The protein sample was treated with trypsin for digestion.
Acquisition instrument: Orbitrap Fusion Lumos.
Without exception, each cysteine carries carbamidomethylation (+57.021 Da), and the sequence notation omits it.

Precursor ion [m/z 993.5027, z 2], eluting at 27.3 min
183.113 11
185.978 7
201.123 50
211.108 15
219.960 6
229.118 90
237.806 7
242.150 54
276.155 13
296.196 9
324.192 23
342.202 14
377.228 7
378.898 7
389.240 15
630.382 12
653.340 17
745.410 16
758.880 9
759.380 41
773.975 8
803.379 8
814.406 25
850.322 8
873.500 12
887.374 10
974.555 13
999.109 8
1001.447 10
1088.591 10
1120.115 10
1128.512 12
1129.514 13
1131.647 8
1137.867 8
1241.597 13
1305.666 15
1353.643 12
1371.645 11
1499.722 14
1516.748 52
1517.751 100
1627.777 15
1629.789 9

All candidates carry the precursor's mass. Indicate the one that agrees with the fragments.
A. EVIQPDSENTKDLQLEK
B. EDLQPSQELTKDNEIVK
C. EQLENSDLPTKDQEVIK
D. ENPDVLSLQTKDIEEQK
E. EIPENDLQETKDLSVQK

(A)
Count of matched b and y ions: 12 for A, 1 for B, 1 for C, 0 for D and 2 for E.

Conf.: firm, 99%
Explained peaks:
m/z 229.12: b2
m/z 242.15: int. IQ
m/z 1516.75: y13
m/z 201.12: a2
m/z 324.19: b3-H2O
m/z 745.41: y6
m/z 1627.78: y14-NH3
m/z 211.11: b2-H2O
m/z 389.24: y3
m/z 1499.72: y13-NH3
m/z 342.20: b3
m/z 1241.60: b11
m/z 974.56: y8
m/z 276.16: y2
m/z 630.38: y5
m/z 873.50: y7
m/z 1088.59: y9
m/z 758.88: y13 2+